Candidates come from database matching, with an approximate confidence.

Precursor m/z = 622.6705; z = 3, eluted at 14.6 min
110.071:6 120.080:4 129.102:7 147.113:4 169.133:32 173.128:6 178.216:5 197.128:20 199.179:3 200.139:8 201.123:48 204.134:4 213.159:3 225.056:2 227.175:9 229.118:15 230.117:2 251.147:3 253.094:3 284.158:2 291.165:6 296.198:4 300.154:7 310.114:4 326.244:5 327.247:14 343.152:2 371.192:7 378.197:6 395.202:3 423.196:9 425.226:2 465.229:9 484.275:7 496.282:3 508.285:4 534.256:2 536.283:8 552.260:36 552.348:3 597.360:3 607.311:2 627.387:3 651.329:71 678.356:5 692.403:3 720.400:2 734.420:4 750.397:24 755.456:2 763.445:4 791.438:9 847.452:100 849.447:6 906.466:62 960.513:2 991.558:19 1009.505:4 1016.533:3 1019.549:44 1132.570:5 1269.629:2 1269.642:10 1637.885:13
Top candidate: DLAALLHDGIPVVSSSSGK
Conf.: 99%
Competing matches: none in contention
Mods: none
Elemental formula: C81H136N22O28
Observed mass: 1864.990 Da
Order not shown by the fragments: D1-L2
Peak identities:
110.071 6 imm. H
120.080 4 ?
129.102 7 y1-H2O
147.113 4 y1
169.133 32 int(PV-CO)
173.128 6 ?
178.216 5 ?
197.128 20 int(PV)
199.179 3 int(LL-CO)
200.139 8 ?
201.123 48 a2
204.134 4 y2
213.159 3 ?
225.056 2 ?
227.175 9 int(LL)
229.118 15 b2
230.117 2 ?
251.147 3 int(LH)
253.094 3 int(HD)
284.158 2 ?
291.165 6 y3
296.198 4 int(PVV)
300.154 7 b3
310.114 4 int(HDG)
326.244 5 ?
327.247 14 ?
343.152 2 ?
371.192 7 b4
378.197 6 y4
395.202 3 ?
423.196 9 int(LHDG)
425.226 2 b8++
465.229 9 y5
484.275 7 b5
496.282 3 ?
508.285 4 ?
534.256 2 y6-H2O
536.283 8 ?
552.260 36 y6
552.348 3 ?
597.360 3 b6
607.311 2 ?
627.387 3 ?
651.329 71 y7
678.356 5 ?
692.403 3 ?
720.400 2 ?
734.420 4 b7
750.397 24 y8
755.456 2 ?
763.445 4 ?
791.438 9 ?
847.452 100 y9
849.447 6 b8
906.466 62 b9
960.513 2 ?
991.558 19 a10
1009.505 4 ?
1016.533 3 ?
1019.549 44 b10
1132.570 5 ?
1269.629 2 ?
1269.642 10 y13
1637.885 13 y17

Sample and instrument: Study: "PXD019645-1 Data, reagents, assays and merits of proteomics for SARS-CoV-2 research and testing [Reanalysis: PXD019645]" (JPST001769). Protease for the digest: trypsin. For these measurements the instrument was Orbitrap Fusion Lumos.